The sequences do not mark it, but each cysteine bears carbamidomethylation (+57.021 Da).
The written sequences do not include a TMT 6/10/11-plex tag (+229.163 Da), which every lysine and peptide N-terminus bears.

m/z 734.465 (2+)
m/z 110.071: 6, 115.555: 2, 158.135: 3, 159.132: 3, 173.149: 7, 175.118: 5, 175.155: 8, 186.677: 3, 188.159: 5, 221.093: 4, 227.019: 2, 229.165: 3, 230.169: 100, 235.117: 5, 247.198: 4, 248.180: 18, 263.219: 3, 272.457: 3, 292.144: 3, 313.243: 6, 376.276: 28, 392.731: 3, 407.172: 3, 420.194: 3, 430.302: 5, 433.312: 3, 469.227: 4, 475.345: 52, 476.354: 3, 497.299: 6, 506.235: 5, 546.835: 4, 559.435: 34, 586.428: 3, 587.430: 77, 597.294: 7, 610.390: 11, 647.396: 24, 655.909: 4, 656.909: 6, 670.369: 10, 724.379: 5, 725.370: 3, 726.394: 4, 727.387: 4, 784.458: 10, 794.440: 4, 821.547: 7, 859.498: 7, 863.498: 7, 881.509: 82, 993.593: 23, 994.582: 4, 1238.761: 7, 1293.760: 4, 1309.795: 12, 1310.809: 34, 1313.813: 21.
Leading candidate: KPHGDVK (probable)
Calculated monoisotopic mass: 1466.9178 Da; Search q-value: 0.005; Observed mass: 1466.915 Da
Fragment assignments:
m/z 110.071: 6 = imm(H), 115.555: 2 = none, 158.135: 3 = none, 159.132: 3 = none, 173.149: 7 = none, 175.118: 5 = none, 175.155: 8 = none, 186.677: 3 = none, 188.159: 5 = none, 221.093: 4 = none, 227.019: 2 = none, 229.165: 3 = none, 230.169: 100 = intact tag, 235.117: 5 = none, 247.198: 4 = none, 248.180: 18 = none, 263.219: 3 = none, 272.457: 3 = none, 292.144: 3 = int PHG, 313.243: 6 = none, 376.276: 28 = y1+, 392.731: 3 = y5++, 407.172: 3 = int PHGD, 420.194: 3 = none, 430.302: 5 = none, 433.312: 3 = none, 469.227: 4 = none, 475.345: 52 = y2+, 476.354: 3 = none, 497.299: 6 = b5++, 506.235: 5 = int PHGDV, 546.835: 4 = b6++, 559.435: 34 = a1+, 586.428: 3 = none, 587.430: 77 = b1+, 597.294: 7 = none, 610.390: 11 = none, 647.396: 24 = y4+, 655.909: 4 = none, 656.909: 6 = none, 670.369: 10 = none, 724.379: 5 = none, 725.370: 3 = none, 726.394: 4 = none, 727.387: 4 = none, 784.458: 10 = y5+, 794.440: 4 = none, 821.547: 7 = b3+, 859.498: 7 = none, 863.498: 7 = y6-H2O+, 881.509: 82 = y6+, 993.593: 23 = b5+, 994.582: 4 = none, 1238.761: 7 = none, 1293.760: 4 = none, 1309.795: 12 = none, 1310.809: 34 = none, 1313.813: 21 = none.

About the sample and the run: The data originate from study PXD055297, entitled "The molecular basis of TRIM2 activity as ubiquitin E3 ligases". The study covers Homo sapiens and Mus musculus. Conditions of this sample: method: TMT isobaric labelling, high pH reversed-phase fractionation, nanoLC-MS/MS DDA; fraction: fraction 3. The digestion used trypsin. Method used for fragmentation: HCD.